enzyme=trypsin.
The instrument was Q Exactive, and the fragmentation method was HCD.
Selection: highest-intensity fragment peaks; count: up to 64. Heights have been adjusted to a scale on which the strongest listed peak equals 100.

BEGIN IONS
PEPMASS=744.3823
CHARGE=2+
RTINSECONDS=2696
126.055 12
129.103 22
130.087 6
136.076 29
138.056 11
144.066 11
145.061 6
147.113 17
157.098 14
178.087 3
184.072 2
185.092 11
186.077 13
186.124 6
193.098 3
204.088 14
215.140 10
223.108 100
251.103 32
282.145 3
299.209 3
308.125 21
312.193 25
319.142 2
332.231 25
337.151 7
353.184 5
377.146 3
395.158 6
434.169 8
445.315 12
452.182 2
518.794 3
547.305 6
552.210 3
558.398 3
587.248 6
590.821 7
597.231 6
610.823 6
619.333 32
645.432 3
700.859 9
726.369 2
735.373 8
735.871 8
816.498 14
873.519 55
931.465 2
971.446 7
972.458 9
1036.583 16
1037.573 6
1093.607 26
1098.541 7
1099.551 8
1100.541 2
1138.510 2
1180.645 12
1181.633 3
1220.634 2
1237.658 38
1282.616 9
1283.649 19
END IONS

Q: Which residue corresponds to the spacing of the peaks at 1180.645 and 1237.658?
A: The separation is 57.013, consistent with glycine (G) at residue mass 57.021.

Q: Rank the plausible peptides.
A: SYGSGYGGNSLLGKK
How sure: 99%
Could also be: none close

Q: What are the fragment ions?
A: 147.113 (y1), 332.231 (y3), 445.315 (y4), 558.398 (y5), 645.432 (y6), 816.498 (y8), 873.519 (y9), 1036.583 (y10), 518.794 (y10²⁺), 1093.607 (y11), 547.305 (y11²⁺), 1180.645 (y12), 590.821 (y12²⁺), 1237.658 (y13), 619.333 (y13²⁺), 700.859 (y14²⁺), 251.103 (b2), 308.125 (b3), 395.158 (b4), 452.182 (b5), 129.103 (y1-H2O), 130.087 (y1-NH3), 1220.634 (y13-NH3), 610.823 (y13-NH3²⁺), 377.146 (b4-H2O), 434.169 (b5-H2O), 597.231 (b6-H2O), 223.108 (a2), 735.373 (p-H2O²⁺), 735.871 (p-NH3²⁺), 145.061 (int(GS)), 186.124 (int(GK)), 299.209 (int(LGK)), 136.076 (Y immonium)

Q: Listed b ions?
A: b2, b3, b4 and b5.

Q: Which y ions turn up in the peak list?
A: y1, y3, y4, y5, y6, y8, y9, y10, y11, y12, y13 and y14.

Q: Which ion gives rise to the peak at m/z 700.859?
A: m/z 700.859 is assigned as y14²⁺, that is, the last 14 residues (YGSGYGGNSLLGKK), charge 2+.

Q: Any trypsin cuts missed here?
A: 1, after K14.